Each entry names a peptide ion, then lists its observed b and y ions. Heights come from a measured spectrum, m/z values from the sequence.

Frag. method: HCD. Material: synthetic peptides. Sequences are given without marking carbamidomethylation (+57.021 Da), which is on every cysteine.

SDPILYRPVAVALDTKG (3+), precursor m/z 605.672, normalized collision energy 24
203.066 24 b2
300.119 12 b3
305.182 24 y3
413.203 8 b4
526.287 12 b5
533.293 8 y5
563.833 8 y11++
604.330 8 y6
606.343 12 b11++
645.364 52 y12++
701.906 100 y13++
758.448 28 y14++
806.975 80 y15++
970.557 4 y10

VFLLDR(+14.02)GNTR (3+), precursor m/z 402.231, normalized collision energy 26
175.119 2 y1
247.144 8 b2
276.167 1 y2
309.178 8 y5++
366.691 14 y6++
423.233 22 y7++
447.231 1 y4
479.775 100 y8++
553.309 71 y9++

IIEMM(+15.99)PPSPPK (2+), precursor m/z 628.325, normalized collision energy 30
147.113 6 y1
227.175 43 b2
244.166 6 y2
341.218 34 y3
356.218 19 b3
385.199 3 y7++
428.250 3 y4
450.720 4 y8++
487.258 7 b4
515.241 1 y9++
525.303 5 y5
571.783 6 y10++
622.356 95 y6
634.294 5 b5
769.391 21 y7
900.432 31 y8
1012.484 3 b9
1029.474 100 y9
1142.558 10 y10

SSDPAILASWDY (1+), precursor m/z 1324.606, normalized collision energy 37
175.071 3 b2
182.081 2 y1
290.098 35 b3
297.108 6 y2
387.151 36 b4
458.188 100 b5
483.187 3 y3
571.272 70 b6
684.356 17 b7
755.393 5 b8

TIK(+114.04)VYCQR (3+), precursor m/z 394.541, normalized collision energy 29
175.119 14 y1
215.139 11 b2
229.142 4 b3++
232.108 2 y3++
303.178 16 y2
313.639 3 y4++
457.277 10 b3
463.208 60 y3
484.243 8 y6++
556.345 3 b4
626.271 100 y4
725.340 38 y5
967.478 1 y6

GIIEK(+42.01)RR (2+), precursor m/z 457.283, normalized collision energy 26
171.113 77 b2
175.119 100 y1
284.197 46 b3
372.230 60 y5++
501.326 15 y3
630.368 29 y4
739.446 81 b6
743.452 17 y5

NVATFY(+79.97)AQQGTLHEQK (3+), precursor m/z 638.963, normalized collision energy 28
147.113 10 y1
214.119 82 b2
275.171 12 y2
285.156 24 b3
386.203 11 b4
404.214 13 y3
406.717 1 y7++
541.273 26 y4
570.294 7 y10++
654.357 16 y5
691.809 21 y11++
755.405 11 y6
765.343 39 y12++
812.426 48 y7
815.867 52 y13++
820.859 5 b14++
851.385 100 y14++
940.485 20 y8
1068.543 10 y9
1139.580 22 y10
1382.610 7 y11